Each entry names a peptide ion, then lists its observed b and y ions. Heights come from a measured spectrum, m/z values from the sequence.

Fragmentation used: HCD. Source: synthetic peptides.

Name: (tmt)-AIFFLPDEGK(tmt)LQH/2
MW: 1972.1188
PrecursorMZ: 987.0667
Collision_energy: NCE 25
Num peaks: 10
301.207 20 b1
414.291 40 b2
561.360 20 b3
708.428 40 b4
821.512 100 b5
845.503 20 b11^2
909.532 100 b12^2
940.541 20 y6
1033.592 20 b7
1152.621 80 y8

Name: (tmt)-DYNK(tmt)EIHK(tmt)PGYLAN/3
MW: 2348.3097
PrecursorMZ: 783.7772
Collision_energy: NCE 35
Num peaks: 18
133.061 10 y1
345.197 78 b1
490.284 21 b4^2
508.260 10 b2
554.806 100 b5^2
611.348 55 b6^2
622.303 16 b3
634.320 42 y6
679.877 48 b7^2
858.506 41 b8^2
979.561 7 b4
991.577 17 y7
1003.067 8 y13^2
1017.075 7 b11^2
1108.604 32 b5
1128.636 10 y8
1221.688 16 b6
1358.747 15 b7

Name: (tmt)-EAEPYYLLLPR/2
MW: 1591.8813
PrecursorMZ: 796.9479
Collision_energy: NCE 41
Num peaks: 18
175.119 28 y1
272.172 52 y2
359.213 68 b1
385.256 13 y3
430.250 45 b2
498.340 11 y4
559.292 100 b3
611.424 9 y5
656.345 17 b4
774.487 7 y6
819.409 86 b5
937.551 4 y7
982.472 58 b6
1034.603 50 y8
1095.556 22 b7
1163.646 5 y9
1208.640 5 b8
1234.683 14 y10

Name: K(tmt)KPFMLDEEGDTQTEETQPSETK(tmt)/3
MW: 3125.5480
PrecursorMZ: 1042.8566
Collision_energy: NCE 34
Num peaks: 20
376.276 29 y1
395.729 9 y5^2
477.323 21 y2
606.366 11 y3
693.398 13 y4
790.451 100 y5
810.911 41 b12^2
874.940 16 b13^2
918.509 7 y6
925.464 6 b14^2
989.985 9 b15^2
1019.557 13 y7
1054.506 9 b16^2
1105.030 3 b17^2
1148.600 6 y8
1169.060 2 b18^2
1277.642 5 y9
1378.690 3 y10
1506.749 2 y11
1620.814 6 b12

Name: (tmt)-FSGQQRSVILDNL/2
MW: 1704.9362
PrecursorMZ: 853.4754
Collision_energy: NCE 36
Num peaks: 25
132.102 1 y1
246.145 6 y2
361.172 2 y3
377.239 18 b1
464.271 8 b2
465.274 1 y8^2
467.259 12 b6^2
474.256 1 y4
510.775 8 b7^2
521.292 6 b3
560.309 19 b8^2
616.851 24 b9^2
649.351 9 b4
673.393 15 b10^2
730.907 100 b11^2
777.409 6 b5
787.928 16 b12^2
929.541 1 y8
1057.600 1 y9
1119.611 2 b8
1232.695 4 b9
1242.680 3 y11
1329.712 8 y12
1345.779 1 b10
1460.806 2 b11

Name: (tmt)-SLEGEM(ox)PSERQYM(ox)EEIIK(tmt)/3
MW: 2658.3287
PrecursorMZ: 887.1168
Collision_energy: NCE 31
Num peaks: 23
317.202 45 b1
376.276 100 y1
430.286 36 b2
489.360 64 y2
559.329 82 b3
602.444 45 y3
616.350 9 b4
681.332 27 b10^2
727.897 36 y9^2
731.486 36 y4
745.393 91 b5
792.419 9 y10^2
884.461 45 y12^2
892.428 36 b6
957.979 27 y13^2
964.932 9 b14^2
1022.500 9 y14^2
1029.453 18 b15^2
1051.011 27 y15^2
1085.995 18 b16^2
1115.532 9 y16^2
1142.537 27 b17^2
1205.556 18 b9

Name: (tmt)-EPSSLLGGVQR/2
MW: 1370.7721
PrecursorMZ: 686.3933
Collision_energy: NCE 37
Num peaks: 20
175.119 39 y1
303.178 4 y2
359.213 89 b1
402.246 2 y3
456.266 4 b2
459.267 3 y4
507.291 1 y10^2
516.289 11 y5
629.373 9 y6
630.330 15 b4
742.457 5 y7
743.414 23 b5
829.489 8 y8
856.498 12 b6
913.519 8 b7
916.521 9 y9
970.541 23 b8
1013.574 100 y10
1069.609 8 b9
1197.668 9 b10

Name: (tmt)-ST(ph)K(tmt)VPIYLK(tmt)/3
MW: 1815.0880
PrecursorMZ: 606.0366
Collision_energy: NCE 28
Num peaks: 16
317.202 1 b1
376.276 5 y1
428.241 8 b3^2
431.784 4 y5^2
477.775 100 b4^2
489.360 4 y2
498.216 5 b2
526.301 1 b5^2
582.843 6 b6^2
652.423 8 y3
659.947 16 y7^2
664.375 3 b7^2
720.917 2 b8^2
862.560 35 y5
954.543 2 b4
961.628 1 y6

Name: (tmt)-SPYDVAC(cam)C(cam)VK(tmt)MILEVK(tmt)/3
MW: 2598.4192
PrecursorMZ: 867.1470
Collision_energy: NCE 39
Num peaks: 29
317.202 99 b1
376.276 100 y1
475.344 46 y2
577.318 8 b3
604.387 34 y3
659.930 19 y7^2
692.345 92 b4
709.464 10 y8^2
717.471 40 y4
789.480 12 y9^2
791.414 23 b5
819.923 40 b10^2
830.555 22 y5
862.451 16 b6
869.495 16 y10^2
885.443 36 b11^2
905.014 19 y11^2
941.985 19 b12^2
954.548 43 y12^2
961.595 27 y6
998.527 11 b13^2
1012.061 9 y13^2
1022.481 6 b7
1063.048 19 b14^2
1093.593 5 y14^2
1112.583 9 b15^2
1142.119 31 y15^2
1281.581 6 b9
1318.853 6 y7

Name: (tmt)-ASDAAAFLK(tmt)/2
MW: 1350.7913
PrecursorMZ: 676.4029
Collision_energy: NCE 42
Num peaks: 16
301.207 37 b1
376.276 63 y1
388.239 16 b2
489.360 34 y2
503.266 100 b3
574.303 41 b4
636.428 24 y3
645.341 57 b5
707.465 18 y4
716.378 56 b6
778.502 9 y5
849.540 14 y6
863.446 26 b7
964.567 2 y7
976.530 7 b8
1051.599 6 y8

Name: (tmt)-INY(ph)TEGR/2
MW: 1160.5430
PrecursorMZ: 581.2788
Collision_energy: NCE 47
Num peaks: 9
175.119 100 y1
232.140 87 y2
343.254 37 b1
361.183 11 y3
457.297 65 b2
462.231 9 y4
700.327 17 b3
801.375 7 b4
819.303 6 y6